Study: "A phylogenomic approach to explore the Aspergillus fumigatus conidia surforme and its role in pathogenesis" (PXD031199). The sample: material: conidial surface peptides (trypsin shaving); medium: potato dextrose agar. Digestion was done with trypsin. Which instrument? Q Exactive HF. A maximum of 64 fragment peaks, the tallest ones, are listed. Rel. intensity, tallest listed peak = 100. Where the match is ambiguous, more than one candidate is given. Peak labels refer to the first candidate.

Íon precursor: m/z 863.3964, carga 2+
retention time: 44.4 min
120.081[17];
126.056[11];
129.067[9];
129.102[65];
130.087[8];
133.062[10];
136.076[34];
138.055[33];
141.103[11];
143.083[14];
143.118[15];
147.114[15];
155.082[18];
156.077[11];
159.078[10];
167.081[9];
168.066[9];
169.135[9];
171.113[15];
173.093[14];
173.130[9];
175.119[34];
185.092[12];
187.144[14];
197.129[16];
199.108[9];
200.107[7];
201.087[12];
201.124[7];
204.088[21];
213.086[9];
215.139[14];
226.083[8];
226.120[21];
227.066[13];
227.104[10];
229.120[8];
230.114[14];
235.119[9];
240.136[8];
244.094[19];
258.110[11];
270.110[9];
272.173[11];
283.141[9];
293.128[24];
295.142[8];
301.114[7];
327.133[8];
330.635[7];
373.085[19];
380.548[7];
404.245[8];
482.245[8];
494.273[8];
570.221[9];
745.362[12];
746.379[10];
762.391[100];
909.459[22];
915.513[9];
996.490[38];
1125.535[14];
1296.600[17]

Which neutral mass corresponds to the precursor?
The neutral mass is 1724.778 Da, from (m/z − 1.00728) × 2.

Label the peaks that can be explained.
120.081 is immonium F, 143.083 is b(2), 175.119 is y(1), 258.110 is internal-AEG, 301.114 is internal-GNE, 494.273 is y(4), 745.362 is y(7)-NH3, 762.391 is y(7), 909.459 is y(8), 996.490 is y(9), 1125.535 is y(10), 1296.600 is y(12)

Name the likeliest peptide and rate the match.
AAEGTGNESFPGNATFR, probability 0.99